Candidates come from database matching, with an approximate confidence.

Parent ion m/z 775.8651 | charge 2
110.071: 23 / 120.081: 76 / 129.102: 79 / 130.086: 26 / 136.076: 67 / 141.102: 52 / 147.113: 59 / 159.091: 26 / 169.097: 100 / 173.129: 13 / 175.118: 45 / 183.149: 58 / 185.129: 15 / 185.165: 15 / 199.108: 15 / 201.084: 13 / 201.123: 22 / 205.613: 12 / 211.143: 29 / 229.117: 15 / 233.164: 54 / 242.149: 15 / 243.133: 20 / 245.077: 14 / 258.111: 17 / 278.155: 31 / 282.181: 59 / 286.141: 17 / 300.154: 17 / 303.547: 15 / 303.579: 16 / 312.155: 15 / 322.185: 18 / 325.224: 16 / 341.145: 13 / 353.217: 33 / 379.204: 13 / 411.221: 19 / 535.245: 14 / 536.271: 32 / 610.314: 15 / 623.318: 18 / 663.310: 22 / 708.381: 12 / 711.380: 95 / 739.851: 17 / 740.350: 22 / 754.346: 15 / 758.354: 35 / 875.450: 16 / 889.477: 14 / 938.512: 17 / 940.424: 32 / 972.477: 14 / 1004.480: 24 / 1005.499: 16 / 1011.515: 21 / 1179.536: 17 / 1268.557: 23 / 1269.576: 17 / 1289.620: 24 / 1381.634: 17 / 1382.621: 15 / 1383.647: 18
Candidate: APLAEQWDLM[Oxidation]TMK with an M+1 precursor (75%); or APLAEQ[Deamidated]WDLM[Oxidation]TMK (10%)
The 1 Da shift has two readings: isotope or deamidation.
Protein match: Amine oxidase [flavin-containing] B (MAOB, P56560) | Residues: 137-149 | Taxon: Bos taurus
Peak assignments under the best match: 147.113 y1; 278.155 y2; 379.204 y3; 754.346 y6; 940.424 y7; 1268.557 y10; 1381.634 y11; 739.851 y12²⁺; 169.097 b2; 282.181 b3; 353.217 b4; 610.314 b6; 129.102 y1-H2O; 130.086 y1-NH3; 1004.480 y8-CH4SO; 141.102 a2; 325.224 a4; 411.221 internal PLAE; 159.091 imm(W); 740.350 y12²⁺ isotope

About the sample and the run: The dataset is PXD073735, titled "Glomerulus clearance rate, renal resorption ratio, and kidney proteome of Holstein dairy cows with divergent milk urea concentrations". The sample was taken from Bos taurus. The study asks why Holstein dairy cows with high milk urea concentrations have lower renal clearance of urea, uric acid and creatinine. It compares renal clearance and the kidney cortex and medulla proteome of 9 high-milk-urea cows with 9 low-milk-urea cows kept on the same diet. Proteins were subjected to digestion with trypsin. Note that the instrument was Q Exactive HF.